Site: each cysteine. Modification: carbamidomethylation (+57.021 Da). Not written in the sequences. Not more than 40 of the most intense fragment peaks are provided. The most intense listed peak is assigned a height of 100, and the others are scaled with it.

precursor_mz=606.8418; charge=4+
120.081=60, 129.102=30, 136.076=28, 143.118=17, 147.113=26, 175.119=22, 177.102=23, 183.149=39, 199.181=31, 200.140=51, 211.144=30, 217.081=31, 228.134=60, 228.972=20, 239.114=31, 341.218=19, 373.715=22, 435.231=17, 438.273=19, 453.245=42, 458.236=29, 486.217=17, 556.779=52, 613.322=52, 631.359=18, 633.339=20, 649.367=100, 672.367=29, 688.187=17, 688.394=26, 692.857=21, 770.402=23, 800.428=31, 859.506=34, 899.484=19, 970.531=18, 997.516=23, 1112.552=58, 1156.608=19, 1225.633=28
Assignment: THTLPVPLLNILN(deam)GGLHAGNMLK (98%)
Mods: deamidation on N13 | Theoretical neutral mass: 2423.3359 Da | Mass error: +0.9 ppm | Matched intensity: 63% | Bond coverage: 11 of 22 | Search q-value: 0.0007 | Measured neutral mass: 2423.338 Da
Annotation:
649.367	b6
228.134	int. LN
1112.552	y11
556.779	y11²⁺
613.322	y12²⁺
200.140	int. LN-CO
453.245	b4
183.149	int. LP-CO
859.506	b8
239.114	b2
129.102	y1-H2O
211.144	int. LP
1225.633	y12
147.113	y1
770.402	y7
997.516	y10
373.715	b7²⁺
633.339	y6
438.273	int. PLLN
341.218	int. LLN
631.359	b6-H2O
435.231	b4-H2O

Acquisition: Sample conditions: organism: Metallosphaera javensis; material: whole cells; treatment: none (host monoculture). Enzymatic digestion was performed using trypsin. Data were collected with HCD fragmentation on Orbitrap Exploris 480.